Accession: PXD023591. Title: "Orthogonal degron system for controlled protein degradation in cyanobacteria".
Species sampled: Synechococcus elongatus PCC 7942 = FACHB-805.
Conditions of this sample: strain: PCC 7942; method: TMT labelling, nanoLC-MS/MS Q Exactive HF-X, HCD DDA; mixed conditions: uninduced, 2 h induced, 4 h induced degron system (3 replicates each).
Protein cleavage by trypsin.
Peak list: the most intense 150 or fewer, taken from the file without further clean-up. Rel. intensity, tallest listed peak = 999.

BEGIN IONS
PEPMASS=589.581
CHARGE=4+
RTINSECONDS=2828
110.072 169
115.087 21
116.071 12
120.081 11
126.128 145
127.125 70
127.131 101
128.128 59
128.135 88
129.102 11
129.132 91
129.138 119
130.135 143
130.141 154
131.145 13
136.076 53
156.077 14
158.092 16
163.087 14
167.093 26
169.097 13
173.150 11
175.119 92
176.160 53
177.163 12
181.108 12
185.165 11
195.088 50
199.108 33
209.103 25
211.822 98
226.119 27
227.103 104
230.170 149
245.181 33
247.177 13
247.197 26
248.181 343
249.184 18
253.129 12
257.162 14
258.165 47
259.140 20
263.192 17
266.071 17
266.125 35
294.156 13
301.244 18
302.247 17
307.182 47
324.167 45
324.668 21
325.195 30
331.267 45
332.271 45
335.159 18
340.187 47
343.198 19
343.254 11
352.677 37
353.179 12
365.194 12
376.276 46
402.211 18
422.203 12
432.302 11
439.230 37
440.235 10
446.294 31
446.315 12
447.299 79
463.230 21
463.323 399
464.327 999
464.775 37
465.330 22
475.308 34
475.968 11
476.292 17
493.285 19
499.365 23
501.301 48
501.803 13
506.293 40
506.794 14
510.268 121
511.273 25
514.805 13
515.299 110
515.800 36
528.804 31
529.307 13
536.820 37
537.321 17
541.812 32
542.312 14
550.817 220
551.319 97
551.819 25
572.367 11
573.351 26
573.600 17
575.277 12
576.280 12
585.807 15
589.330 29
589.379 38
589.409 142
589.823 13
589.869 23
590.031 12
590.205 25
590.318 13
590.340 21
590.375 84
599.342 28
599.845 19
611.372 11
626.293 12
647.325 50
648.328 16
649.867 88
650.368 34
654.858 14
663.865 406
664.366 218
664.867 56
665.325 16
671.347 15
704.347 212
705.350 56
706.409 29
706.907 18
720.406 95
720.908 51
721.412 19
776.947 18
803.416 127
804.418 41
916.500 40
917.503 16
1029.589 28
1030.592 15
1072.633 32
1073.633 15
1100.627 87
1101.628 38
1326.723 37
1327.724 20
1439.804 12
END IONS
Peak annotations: 110.07 -> Imm-H; 126.13 -> reporter; 127.13 -> reporter; 127.13 -> reporter; 128.13 -> reporter; 128.14 -> reporter; 129.13 -> reporter; 129.14 -> reporter; 130.14 -> reporter; 130.14 -> reporter; 131.15 -> reporter; 136.08 -> Imm-Y; 158.09 -> y1-NH3; 175.12 -> y1; 230.17 -> whole tag; 259.14 -> y2-NH3; 266.13 -> int GHA; 294.16 -> int VGH; 324.17 -> y5^2; 324.67 -> y5^2 isotope; 340.19 -> int PEL; 343.25 -> b1; 352.68 -> y6^2; 353.18 -> y6^2 isotope; 365.19 -> int VGHA; 402.21 -> y7^2; 422.20 -> y3-NH3; 439.23 -> y3; 440.24 -> y3 isotope; 464.78 -> b6^2; 506.29 -> b7-H2O^2; 506.79 -> b7-H2O^2 isotope; 510.27 -> y4; 511.27 -> y4 isotope; 515.30 -> b7^2; 515.80 -> b7^2 isotope; 541.81 -> b8-H2O^2; 542.31 -> b8-H2O^2 isotope; 550.82 -> b8^2; 551.32 -> b8^2 isotope; 551.82 -> b8^2 2nd isotope; 599.34 -> b9^2; 599.85 -> b9^2 isotope; 611.37 -> b3-NH3; 647.33 -> y5; 648.33 -> y5 isotope; 654.86 -> b10-H2O^2; 663.87 -> b10^2; 664.37 -> b10^2 isotope; 664.87 -> b10^2 2nd isotope; 704.35 -> y6; 705.35 -> y6 isotope; 720.41 -> b11^2; 720.91 -> b11^2 isotope; 721.41 -> b11^2 2nd isotope; 776.95 -> b12^2; 803.42 -> y7; 804.42 -> y7 isotope; 916.50 -> y8; 917.50 -> y8 isotope; 1029.59 -> b7; 1030.59 -> b7 isotope; 1072.63 -> a8; 1073.63 -> a8 isotope; 1100.63 -> b8; 1101.63 -> b8 isotope; 1326.72 -> b10; 1327.72 -> b10 isotope; 1439.80 -> b11
Proposed peptide: [TMT6plex]-IREVSNTAPELLVGHAYTR
Conf.: high
Molecular formula: C101[13C]4H172N29[15N]O31 | Intensity explained: 52% | Cleavages seen: 13 of 18 | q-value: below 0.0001